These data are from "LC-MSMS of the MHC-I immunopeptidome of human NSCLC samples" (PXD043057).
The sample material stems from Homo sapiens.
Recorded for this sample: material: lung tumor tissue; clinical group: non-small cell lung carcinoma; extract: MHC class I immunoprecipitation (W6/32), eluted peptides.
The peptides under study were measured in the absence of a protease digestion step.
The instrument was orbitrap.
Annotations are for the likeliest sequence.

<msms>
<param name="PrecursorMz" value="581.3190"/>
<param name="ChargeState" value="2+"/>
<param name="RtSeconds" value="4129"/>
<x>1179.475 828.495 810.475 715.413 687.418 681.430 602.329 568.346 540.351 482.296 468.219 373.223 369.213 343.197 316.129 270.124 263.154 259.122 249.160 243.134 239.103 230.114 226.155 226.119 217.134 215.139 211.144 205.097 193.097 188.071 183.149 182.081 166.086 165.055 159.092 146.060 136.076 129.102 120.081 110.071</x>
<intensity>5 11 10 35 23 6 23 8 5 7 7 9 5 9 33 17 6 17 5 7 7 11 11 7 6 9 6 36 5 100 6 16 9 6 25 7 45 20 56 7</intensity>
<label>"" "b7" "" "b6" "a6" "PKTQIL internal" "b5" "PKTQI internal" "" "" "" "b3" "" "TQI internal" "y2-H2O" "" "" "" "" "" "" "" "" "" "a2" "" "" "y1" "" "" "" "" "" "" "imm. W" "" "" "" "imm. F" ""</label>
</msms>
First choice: FPKTQILEW
Probability: 0.99
Other candidates: none in contention
PTMs: none
Precursor error: +0.4 ppm
Backbone bonds with an ion: 5 of 8
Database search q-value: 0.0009
Protein match: Endoglin (ENG, P17813)
Location: 141-149
Neutral mass: 1160.623 Da
Order not fixed by the main ion series: F1-K3, T4-Q5